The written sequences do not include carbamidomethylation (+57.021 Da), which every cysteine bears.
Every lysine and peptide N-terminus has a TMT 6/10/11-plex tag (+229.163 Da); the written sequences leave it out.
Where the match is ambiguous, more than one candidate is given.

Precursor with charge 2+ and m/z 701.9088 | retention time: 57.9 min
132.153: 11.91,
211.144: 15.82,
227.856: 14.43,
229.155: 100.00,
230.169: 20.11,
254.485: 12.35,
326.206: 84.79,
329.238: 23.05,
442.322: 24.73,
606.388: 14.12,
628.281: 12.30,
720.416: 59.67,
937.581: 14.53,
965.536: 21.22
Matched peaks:
229.155  y2
326.206  y3
329.238  b1
442.322  b2
720.416  b4
211.144  y2-H2O
230.169  cleaved tag
Top candidate: VLYDPFLPPL
Assignment confidence: 90%
Modifications: only the fixed ones | Theoretical neutral mass: 1401.8111 Da | Source protein: Carbonic anhydrase-related protein 11 (CA11, O75493) | Taxon: Homo sapiens | Observed mass: 1401.803 Da | Specificity: one end was not made by the enzyme | Order not shown by the fragments: Y3-D4, P5-L7, P9-L10

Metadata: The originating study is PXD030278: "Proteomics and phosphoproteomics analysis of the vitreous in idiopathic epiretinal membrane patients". Origin (species): Homo sapiens. Sample conditions: material: vitreous humor. Digestion of the proteins employed trypsin. Acquisition details: instrument Orbitrap Exploris 480, fragmentation HCD.